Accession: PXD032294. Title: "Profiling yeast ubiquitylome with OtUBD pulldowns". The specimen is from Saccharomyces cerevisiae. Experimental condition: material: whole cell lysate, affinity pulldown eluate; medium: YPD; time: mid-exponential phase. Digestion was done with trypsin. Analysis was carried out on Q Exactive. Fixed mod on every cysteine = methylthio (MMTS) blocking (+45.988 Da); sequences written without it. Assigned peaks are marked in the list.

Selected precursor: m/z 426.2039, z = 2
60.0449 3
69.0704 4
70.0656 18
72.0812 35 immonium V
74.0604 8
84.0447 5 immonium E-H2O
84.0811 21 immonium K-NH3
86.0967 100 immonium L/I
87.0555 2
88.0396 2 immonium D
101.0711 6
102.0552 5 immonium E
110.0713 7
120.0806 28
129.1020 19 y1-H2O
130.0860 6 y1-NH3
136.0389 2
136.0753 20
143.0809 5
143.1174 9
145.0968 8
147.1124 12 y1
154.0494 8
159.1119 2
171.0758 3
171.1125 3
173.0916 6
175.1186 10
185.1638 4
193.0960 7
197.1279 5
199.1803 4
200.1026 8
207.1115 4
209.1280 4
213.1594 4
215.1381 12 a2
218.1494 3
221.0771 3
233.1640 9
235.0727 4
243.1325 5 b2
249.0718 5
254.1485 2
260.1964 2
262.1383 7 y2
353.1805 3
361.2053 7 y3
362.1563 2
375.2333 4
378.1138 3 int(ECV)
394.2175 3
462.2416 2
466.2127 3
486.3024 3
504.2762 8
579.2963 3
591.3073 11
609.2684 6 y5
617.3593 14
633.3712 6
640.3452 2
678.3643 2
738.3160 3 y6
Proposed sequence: IECVVDK (confident)
Modifications: only the fixed ones; Molecular formula: C35H62N8O12S2; Bond coverage: 5 of 6; From protein: tRNA (guanine(37)-N(1))-methyltransferase (TRM5, P38793); Protein's organism: Saccharomyces cerevisiae; Order taken from the database: C3-V4